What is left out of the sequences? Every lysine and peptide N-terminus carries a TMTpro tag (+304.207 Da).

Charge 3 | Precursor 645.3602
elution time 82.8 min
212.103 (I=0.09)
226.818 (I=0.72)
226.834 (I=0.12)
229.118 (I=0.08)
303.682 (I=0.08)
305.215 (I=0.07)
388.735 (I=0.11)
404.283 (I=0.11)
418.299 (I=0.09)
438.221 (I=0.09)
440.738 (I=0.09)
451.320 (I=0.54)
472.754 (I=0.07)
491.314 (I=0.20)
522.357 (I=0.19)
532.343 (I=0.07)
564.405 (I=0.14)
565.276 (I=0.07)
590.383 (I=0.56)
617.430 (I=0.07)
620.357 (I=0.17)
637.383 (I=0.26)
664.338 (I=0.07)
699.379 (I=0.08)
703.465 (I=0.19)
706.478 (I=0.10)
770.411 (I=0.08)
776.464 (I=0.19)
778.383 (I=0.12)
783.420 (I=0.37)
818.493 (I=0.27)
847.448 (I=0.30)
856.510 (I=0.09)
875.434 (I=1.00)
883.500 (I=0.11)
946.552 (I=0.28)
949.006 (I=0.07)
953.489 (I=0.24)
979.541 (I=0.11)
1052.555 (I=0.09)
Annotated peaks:
565.28,y4
664.34,y5 +V
778.38,y6 +N
875.43,y7 +P
438.22,y7++
404.28,b1 +V
491.31,b2 +S
590.38,b3 +V
703.47,b4 +L
818.49,b5 +D
946.55,b6 +Q
305.22,cleaved tag
Suggested sequence: VSVLDQIPNVNFER (0.99)
Intensity explained: 39% | Cleavages seen: 10 of 13 | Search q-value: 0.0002 | Protein match: Putative type 4 fimbrial biogenesis protein PilM (pilM, Q6MMP1) | Position in protein: 424-437 | Measured neutral mass: 1933.059 Da | Stretches of unproven order: N11-R14
Likely co-fragmented peptide: SLDYPVVYELK, 3+, precursor 645.38. Ions: y1 451.32, y2 564.41, b3 620.36, b4 783.42, y4 856.51, b6 979.54

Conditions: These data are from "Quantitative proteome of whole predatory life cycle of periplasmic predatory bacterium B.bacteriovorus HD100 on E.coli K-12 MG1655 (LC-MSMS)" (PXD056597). organism=Bdellovibrio bacteriovorus HD100. Experimental condition: strain: HD100 and K-12 MG1655; material: cell pellet; genotype: wild type; medium: Ca/HEPES buffer. Proteolysis: trypsin. The spectra were recorded on Orbitrap Fusion Lumos.